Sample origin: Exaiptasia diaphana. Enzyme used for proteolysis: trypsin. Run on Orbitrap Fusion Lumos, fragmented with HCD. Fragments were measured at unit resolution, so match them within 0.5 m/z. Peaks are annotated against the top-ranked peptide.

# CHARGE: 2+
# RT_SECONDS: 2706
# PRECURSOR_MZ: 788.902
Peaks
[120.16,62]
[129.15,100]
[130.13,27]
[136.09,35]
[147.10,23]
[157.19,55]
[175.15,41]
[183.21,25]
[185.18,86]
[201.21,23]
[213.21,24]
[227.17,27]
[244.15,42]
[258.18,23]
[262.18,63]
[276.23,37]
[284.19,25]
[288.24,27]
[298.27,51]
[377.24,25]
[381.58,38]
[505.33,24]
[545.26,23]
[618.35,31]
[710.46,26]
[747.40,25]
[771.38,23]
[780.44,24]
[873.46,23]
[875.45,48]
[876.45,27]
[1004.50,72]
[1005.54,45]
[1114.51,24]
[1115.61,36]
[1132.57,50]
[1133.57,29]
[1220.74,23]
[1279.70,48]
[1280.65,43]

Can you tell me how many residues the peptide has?
The peptide has 13 residues.

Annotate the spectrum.
- 175.15: y1 +R
- 262.18: y2 +S
- 377.24: y3 +D
- 505.33: y4 +Q
- 618.35: y5 +L
- 747.40: y6 +E
- 875.45: y7 +Q
- 1004.50: y8 +E
- 1132.57: y9 +Q
- 1279.70: y10 +F
- 185.18: b2 +AI
- 298.27: b3 +I
- 244.15: y2-H2O
- 1114.51: y9-H2O
- 157.19: a2
- 545.26: a5
- 120.16: F immonium
- 876.45: y7 M+1
- 1005.54: y8 M+1
- 1133.57: y9 M+1
- 1280.65: y10 M+1

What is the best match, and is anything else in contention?
AIIFQEQELQDSR
Probability correct: 0.99